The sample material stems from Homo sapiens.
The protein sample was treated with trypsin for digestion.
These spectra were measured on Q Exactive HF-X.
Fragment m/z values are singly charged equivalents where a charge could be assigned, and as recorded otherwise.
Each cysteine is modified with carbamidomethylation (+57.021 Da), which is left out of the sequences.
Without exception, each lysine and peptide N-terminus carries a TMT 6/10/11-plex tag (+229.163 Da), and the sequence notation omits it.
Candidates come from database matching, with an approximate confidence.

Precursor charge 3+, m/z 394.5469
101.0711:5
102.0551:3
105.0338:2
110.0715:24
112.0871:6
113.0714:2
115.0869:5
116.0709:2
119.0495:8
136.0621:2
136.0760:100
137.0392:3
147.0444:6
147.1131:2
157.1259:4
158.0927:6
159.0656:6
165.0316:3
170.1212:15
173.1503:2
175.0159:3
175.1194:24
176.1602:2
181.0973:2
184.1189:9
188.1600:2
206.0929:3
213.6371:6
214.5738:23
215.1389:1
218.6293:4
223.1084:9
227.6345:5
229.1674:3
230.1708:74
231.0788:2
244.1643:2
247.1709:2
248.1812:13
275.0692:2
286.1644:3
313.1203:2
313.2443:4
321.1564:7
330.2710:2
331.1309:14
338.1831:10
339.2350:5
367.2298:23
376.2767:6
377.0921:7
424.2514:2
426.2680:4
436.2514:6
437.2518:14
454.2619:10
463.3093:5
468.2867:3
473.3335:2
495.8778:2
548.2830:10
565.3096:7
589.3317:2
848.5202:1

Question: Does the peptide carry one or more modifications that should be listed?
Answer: None.

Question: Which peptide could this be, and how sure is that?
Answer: HSYQVYR [near certain, 98%]

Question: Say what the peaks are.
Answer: 101.07 is Q immonium, 110.07 is H immonium, 112.09 is R-NH3 immonium, 136.08 is Y immonium, 158.09 is y1-NH3, 175.12 is y1, 184.12 is b1++, 218.63 is b2-H2O++, 227.63 is b2++, 230.17 is whole tag, 321.16 is y2-NH3, 338.18 is y2, 339.24 is a1, 367.23 is b1, 426.27 is a2, 436.25 is b2-H2O, 437.25 is y3, 454.26 is b2, 548.28 is y4-NH3, 565.31 is y4, 589.33 is a3

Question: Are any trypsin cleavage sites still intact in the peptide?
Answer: None present.

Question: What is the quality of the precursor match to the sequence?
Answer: Calculation gives m/z 394.5470, hence an error of -0.3 ppm.